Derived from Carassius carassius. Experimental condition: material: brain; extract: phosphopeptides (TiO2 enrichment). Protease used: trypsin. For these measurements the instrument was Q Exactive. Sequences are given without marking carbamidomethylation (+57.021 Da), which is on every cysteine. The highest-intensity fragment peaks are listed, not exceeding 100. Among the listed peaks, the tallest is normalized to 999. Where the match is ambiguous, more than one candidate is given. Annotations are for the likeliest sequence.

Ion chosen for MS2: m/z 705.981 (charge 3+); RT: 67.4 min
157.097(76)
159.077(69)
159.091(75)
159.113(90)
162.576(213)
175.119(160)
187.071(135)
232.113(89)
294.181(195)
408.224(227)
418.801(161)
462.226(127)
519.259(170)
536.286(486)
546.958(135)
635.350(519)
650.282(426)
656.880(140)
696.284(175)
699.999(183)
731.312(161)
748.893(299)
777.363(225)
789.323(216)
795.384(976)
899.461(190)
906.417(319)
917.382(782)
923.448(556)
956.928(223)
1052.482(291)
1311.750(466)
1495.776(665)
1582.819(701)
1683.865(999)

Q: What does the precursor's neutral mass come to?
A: 2114.921 Da. Working: subtract the proton mass 1.00728 from the m/z, then multiply by 3.

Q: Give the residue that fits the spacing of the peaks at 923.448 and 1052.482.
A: It works out to 129.034, which fits glutamate (E) (residue mass 129.043).

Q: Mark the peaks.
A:
| m/z | ion |
|---|---|
| 294.181 | y2 +FK |
| 408.224 | y3 +N |
| 536.286 | y4 +Q |
| 635.350 | y5 +V |
| 795.384 | y6 +C |
| 923.448 | y7 +Q |
| 462.226 | y7²⁺ |
| 1052.482 | y8 +E |
| 187.071 | b2 +AD |
| 789.323 | b7 |
| 917.382 | b8 +Q |
| 519.259 | y4-NH3 |
| 906.417 | y7-NH3 |
| 956.928 | y15-NH3²⁺ |
| 159.077 | a2 |

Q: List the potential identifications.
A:
- ADETKDEQFEQCVQNFK [99%]

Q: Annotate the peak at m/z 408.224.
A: Assignment for m/z 408.224: y3, i.e. the last 3 residues (NFK), charge 1+.

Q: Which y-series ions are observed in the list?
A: y2, y3, y4, y5, y6, y7 and y8.